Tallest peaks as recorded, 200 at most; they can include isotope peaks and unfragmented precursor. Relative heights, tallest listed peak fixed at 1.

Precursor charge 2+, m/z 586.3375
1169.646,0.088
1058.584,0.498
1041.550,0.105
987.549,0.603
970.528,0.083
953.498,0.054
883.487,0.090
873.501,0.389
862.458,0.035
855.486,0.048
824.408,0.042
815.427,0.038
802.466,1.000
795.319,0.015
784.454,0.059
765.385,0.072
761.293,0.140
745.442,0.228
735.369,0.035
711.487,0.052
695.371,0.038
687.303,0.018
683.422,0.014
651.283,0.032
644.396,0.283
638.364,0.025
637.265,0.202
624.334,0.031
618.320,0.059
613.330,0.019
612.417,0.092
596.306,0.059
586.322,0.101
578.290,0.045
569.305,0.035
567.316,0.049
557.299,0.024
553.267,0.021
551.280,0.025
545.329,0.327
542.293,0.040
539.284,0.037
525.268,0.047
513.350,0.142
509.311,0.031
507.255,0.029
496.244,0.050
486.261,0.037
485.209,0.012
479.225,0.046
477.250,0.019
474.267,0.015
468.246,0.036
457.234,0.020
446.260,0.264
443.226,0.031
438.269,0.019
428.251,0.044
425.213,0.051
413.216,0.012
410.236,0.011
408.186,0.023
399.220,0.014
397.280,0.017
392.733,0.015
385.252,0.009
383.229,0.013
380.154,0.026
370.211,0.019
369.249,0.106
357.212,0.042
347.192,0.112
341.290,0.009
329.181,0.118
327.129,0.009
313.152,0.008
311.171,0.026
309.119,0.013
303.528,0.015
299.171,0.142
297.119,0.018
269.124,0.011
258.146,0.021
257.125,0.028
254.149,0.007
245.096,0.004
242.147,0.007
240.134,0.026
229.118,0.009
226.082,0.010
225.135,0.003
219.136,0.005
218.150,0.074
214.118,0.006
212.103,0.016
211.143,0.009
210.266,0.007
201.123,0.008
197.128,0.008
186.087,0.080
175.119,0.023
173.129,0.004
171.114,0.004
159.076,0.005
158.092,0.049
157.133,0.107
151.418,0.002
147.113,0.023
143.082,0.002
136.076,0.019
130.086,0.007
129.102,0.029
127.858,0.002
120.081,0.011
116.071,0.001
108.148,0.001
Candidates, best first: {"IANAGTVVVEAK": 0.99}
Modified residues: none; Formula: C51H90N14O17; Theoretical neutral mass: 1170.6608 Da; Error: -0.3 ppm; Explained intensity: 64%; Bond coverage: 11 of 11; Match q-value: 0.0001; Precursor neutral mass: 1170.660 Da; Order not fixed by the main ion series: none
Interpreted peaks: 129.10 = y1-H2O | 130.09 = y1-NH3 | 147.11 = y1 | 157.13 = a2 | 158.09 = internal AN-CO | 159.08 = internal GT | 186.09 = internal AN | 201.12 = y2-NH3 | 218.15 = y2 | 229.12 = internal VE | 240.13 = internal GTV-H2O | 257.13 = internal ANA | 258.15 = internal GTV | 299.17 = b3 | 329.18 = y3-H2O | 347.19 = y3 | 357.21 = internal GTVV | 370.21 = b4 | 392.73 = y8-H2O^2 | 428.25 = y4-H2O | 446.26 = y4 | 545.33 = y5 | 644.40 = y6 | 745.44 = y7 | 784.45 = y8-H2O | 802.47 = y8 | 855.49 = y9-H2O | 873.50 = y9 | 970.53 = y10-NH3 | 987.55 = y10 | 1041.55 = y11-NH3 | 1058.58 = y11

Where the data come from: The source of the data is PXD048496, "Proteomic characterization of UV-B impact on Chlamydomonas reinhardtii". The sample originates from Chlamydomonas reinhardtii. The study examines how UV-B exposure changes the proteome of the green alga Chlamydomonas reinhardtii, with attention to photoprotection and light-harvesting complex proteins. Cells were exposed to UV-B or kept under a UV-B-blocking filter, both under dim white light, for 16 h, in three biological replicates each. Recorded for this sample: material: cells, membrane-enriched pellet; treatment: control (UV-B blocked); time: 16 h; medium: High Salt Medium. Proteins were subjected to digestion with trypsin. Acquisition instrument: Q Exactive HF.